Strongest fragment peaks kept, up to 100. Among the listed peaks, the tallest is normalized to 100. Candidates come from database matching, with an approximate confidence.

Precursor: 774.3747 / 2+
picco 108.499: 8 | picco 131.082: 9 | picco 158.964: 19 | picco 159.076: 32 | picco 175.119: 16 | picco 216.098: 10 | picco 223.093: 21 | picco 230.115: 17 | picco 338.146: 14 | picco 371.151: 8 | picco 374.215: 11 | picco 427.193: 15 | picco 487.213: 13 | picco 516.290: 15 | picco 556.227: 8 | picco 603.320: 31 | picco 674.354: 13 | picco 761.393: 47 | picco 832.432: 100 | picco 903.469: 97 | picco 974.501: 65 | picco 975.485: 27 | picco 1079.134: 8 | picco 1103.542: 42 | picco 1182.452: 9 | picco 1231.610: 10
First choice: SAASGAEAAASASAAAQR
Estimated probability: 99%
Molecular formula: C60H102N22O26
Precursor error: +0.8 ppm
Bond coverage: 13 of 17
Order not shown by the fragments: S1-A2, G5-A6, A16-Q17
Interpreted peaks: 131.082 [a2], 159.076 [b2], 175.119 [y1], 216.098 [int(ASG)], 230.115 [b3], 374.215 [y3], 427.193 [b6-H2O], 516.290 [y5], 556.227 [b7-H2O], 603.320 [y6], 674.354 [y7], 761.393 [y8], 832.432 [y9], 903.469 [y10], 974.501 [y11], 1103.542 [y12], 1231.610 [y14]

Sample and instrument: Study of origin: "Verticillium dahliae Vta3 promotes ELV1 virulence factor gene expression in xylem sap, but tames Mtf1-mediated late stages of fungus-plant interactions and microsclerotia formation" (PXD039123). Organism of origin: Verticillium dahliae JR2. Mycelium grown 5 days in potato dextrose medium; protein extraction, GFP-Trap agarose pull-down, chloroform-methanol extraction, trypsin digest with RapiGest, StageTip cleanup; nanoLC-MS/MS on Q Exactive HF (HCD), MaxQuant/Perseus label-free analysis. The sample: strain: JR2; material: mycelium; medium: potato dextrose medium; time: 5 days growth; extract: GFP-Trap pull-down eluate. Proteins were cut into peptides with trypsin. The experiment used Q Exactive HF as its mass spectrometer. Processing: isotope clusters collapsed and converted to charge 1; other peaks left as measured.